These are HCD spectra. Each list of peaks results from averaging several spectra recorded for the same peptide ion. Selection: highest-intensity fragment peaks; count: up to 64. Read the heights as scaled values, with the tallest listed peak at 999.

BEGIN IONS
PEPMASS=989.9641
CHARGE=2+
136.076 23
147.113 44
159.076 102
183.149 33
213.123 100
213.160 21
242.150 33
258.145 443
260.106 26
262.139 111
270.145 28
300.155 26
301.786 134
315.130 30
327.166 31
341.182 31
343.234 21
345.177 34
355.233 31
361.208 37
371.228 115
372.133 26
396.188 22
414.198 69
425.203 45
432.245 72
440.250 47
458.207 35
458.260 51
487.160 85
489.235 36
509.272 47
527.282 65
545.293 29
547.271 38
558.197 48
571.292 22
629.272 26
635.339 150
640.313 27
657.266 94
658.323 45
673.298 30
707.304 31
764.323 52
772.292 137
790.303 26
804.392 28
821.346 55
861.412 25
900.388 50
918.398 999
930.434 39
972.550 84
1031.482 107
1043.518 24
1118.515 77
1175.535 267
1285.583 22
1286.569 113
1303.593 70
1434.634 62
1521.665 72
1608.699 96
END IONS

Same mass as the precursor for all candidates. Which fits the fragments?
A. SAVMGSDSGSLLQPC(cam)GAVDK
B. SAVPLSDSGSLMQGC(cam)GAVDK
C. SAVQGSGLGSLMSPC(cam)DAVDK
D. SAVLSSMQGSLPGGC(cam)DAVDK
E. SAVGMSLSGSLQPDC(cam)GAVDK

Choice D, SAVLSSMQGSLPGGC(cam)DAVDK. Looking at matched b and y ions, we get 7 for A, 7 for B, 10 for C, 23 for D and 9 for E.

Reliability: near certain
Ions assigned:
147.11: y1
159.08: b2
213.16: int. VL
258.15: b3
260.11: int. MQ
262.14: y2
343.23: a4
361.21: y3
371.23: b4
372.13: int. PGGC(cam)
432.25: y4
440.25: b5-H2O
458.26: b5
487.16: int. PGGC(cam)D
527.28: b6-H2O
545.29: b6
547.27: y5
558.20: int. PGGC(cam)DA
658.32: b7-H2O
707.30: y6
764.32: y7
804.39: b8
821.35: y8
861.41: b9
900.39: y9-H2O
918.40: y9
930.43: b10-H2O
1031.48: y10
1043.52: b11-H2O
1118.52: y11
1175.54: y12
1285.58: y13-H2O
1286.57: y13-NH3
1303.59: y13
1434.63: y14
1521.67: y15
1608.70: y16